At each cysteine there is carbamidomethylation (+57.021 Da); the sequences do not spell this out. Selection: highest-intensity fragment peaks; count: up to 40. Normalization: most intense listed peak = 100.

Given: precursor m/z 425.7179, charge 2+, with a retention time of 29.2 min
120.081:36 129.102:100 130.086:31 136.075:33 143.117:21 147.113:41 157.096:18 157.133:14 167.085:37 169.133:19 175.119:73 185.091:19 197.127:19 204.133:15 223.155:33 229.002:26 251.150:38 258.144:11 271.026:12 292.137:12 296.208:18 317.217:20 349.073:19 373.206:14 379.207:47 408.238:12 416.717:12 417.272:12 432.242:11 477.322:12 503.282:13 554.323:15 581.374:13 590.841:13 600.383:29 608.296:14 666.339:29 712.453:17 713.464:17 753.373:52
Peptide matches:
- PSYADLGK (99%)
Modified residues: none
Elemental formula: C38H59N9O13
Calculated monoisotopic mass: 849.4232 Da
Mass error: -2.3 ppm
Explained intensity: 40%
Protein match: Non-selective voltage-gated ion channel VDAC2 (VDAC2, P45880)
Protein's organism: Homo sapiens
Cleavage: one end was not made by the enzyme
Order taken from the database: none
Fragment assignments: {"y1-H2O": 129.102, "y1-NH3": 130.086, "imm. Y": 136.075, "y1": 147.113, "a2": 157.096, "b2": 185.091, "y2": 204.133, "y3": 317.217, "parent-H2O 2+": 416.717, "y4": 432.242, "y5": 503.282, "y6": 666.339, "y7": 753.373}

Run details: The sample originates from Homo sapiens. Digest: trypsin. Precursors were fragmented using HCD; instrument: Orbitrap Fusion Lumos.